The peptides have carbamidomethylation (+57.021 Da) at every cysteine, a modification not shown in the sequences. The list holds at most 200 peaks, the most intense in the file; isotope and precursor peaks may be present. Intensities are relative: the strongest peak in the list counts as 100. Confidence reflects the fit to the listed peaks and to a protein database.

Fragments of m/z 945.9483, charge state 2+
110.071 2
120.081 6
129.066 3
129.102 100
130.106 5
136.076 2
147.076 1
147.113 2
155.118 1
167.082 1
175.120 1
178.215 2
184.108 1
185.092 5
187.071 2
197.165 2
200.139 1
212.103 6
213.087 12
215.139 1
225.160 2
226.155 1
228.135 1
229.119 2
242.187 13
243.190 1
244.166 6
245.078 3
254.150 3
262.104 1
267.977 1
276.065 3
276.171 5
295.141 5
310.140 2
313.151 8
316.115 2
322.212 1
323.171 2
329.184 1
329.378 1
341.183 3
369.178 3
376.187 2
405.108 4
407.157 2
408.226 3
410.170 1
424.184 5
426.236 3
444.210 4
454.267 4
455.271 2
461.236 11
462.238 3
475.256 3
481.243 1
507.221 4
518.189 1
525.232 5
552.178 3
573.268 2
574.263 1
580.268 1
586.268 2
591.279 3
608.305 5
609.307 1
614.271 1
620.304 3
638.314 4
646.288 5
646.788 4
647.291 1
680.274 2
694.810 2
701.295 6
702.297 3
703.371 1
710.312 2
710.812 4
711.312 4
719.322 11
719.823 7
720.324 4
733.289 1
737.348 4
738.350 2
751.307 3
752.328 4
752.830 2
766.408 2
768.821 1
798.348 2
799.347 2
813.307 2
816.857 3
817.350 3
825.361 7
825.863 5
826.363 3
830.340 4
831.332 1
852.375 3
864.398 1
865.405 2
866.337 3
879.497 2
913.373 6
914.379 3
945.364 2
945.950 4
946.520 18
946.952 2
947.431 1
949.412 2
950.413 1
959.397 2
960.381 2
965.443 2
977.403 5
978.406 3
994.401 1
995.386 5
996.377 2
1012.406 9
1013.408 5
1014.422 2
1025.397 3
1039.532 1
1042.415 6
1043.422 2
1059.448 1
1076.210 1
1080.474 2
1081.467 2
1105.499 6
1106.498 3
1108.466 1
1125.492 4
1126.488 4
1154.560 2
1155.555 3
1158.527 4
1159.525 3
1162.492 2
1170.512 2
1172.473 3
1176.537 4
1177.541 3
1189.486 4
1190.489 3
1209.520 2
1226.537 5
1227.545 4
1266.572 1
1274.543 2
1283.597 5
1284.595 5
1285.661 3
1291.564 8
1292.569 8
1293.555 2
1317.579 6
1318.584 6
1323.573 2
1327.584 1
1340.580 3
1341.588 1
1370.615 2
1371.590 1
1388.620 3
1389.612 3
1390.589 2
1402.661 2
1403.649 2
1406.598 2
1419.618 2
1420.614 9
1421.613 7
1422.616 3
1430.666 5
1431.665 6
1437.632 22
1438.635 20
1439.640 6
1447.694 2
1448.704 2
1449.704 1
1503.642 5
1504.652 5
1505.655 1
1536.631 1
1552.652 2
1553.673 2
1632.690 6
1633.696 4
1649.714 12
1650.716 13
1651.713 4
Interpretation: unknown
Observed mass: 1889.882 Da

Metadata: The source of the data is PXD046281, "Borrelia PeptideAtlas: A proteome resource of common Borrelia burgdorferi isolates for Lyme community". Sample: Borreliella burgdorferi. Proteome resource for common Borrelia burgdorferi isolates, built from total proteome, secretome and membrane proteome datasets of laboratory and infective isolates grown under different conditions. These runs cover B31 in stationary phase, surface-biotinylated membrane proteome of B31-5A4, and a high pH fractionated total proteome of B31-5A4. Conditions of this sample: run type: fraction series; strain: B31-5A4; extract: total proteome, high pH reversed-phase fractionation; fraction: fraction 11.